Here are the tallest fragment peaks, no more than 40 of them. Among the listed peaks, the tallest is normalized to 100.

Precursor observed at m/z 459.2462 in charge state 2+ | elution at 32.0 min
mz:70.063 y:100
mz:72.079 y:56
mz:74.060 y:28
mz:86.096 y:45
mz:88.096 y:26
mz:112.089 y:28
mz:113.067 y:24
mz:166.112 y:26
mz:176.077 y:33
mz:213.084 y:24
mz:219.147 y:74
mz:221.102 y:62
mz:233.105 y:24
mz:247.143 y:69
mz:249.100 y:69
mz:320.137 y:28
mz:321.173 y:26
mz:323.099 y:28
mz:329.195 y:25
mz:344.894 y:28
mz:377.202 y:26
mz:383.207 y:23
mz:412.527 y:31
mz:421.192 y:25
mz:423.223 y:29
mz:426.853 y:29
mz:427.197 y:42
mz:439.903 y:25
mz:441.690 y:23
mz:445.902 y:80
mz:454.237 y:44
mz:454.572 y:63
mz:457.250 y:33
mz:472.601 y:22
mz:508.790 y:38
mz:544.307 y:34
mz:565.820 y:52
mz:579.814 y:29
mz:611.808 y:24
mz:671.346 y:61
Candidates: {"FVVDQPGR": "highly likely"}
PTMs: none | Molecular formula: C41H64N12O12 | Theoretical neutral mass: 916.4767 Da | Bonds covered: 3 of 7
Annotation: y3 at 329.195, y4 at 457.250, y6 at 671.346, b2 at 247.143, y7-NH3²⁺ at 377.202, a2 at 219.147, Imm-P at 70.063, Imm-V at 72.079

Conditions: Sample: Haloferax mediterranei ATCC 33500. The sample: strain: R-4 (ATCC 33500); material: membrane fraction (detergent micelles); genotype: wild type; treatment: anaerobic with 50 mM nitrate (denitrifying); time: 6 days anaerobic incubation; medium: 20% salt water with 0.5% yeast extract; extract: Triton X-100 solubilised membrane proteins; method: reversed-phase peptide LC, positive ESI QTOF, Auto MS/MS. The enzyme used for digestion was trypsin. Fragmentation type: CID.